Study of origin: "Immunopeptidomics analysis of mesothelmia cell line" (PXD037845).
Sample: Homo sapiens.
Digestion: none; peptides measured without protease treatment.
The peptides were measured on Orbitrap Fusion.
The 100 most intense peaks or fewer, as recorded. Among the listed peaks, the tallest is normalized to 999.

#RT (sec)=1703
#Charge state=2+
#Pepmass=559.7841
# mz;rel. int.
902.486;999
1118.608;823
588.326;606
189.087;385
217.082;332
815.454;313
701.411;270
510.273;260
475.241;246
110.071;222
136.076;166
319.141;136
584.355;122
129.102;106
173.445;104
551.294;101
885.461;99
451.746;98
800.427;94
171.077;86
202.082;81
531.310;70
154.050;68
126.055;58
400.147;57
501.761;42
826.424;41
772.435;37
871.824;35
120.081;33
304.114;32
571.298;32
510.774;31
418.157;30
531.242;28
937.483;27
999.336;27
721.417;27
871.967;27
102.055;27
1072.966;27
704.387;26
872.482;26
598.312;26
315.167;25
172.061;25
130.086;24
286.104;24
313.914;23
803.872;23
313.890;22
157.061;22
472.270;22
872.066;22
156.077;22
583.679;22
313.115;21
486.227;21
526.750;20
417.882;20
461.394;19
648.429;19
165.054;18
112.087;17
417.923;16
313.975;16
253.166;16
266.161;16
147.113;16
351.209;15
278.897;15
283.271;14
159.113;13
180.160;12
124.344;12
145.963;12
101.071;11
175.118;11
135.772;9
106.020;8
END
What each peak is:
319.141: y2 +HY
475.241: y3 +R
588.326: y4 +I
701.411: y5 +I
351.209: y5^2
815.454: y6 +N
902.486: y7 +S
451.746: y7^2
217.082: b2 +SE
304.114: b3 +S
418.157: b4 +N
531.242: b5 +I
800.427: b7 +IR
937.483: b8 +H
571.298: y4-NH3
885.461: y7-NH3
286.104: b3-H2O
400.147: b4-H2O
189.087: a2
772.435: a7
202.082: SN internal
315.167: SNI internal
102.055: E immonium
110.071: H immonium
112.087: R-NH3 immonium
136.076: Y immonium
Likeliest peptide: SESNIIRHY
Match confidence: 0.99
Modifications: none
Precursor mass error: +1.8 ppm
Matched intensity: 62%
Bonds covered: 7 of 8
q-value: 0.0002
From protein: Zinc finger protein 292 (ZNF292, O60281)
Protein positions: 2399-2407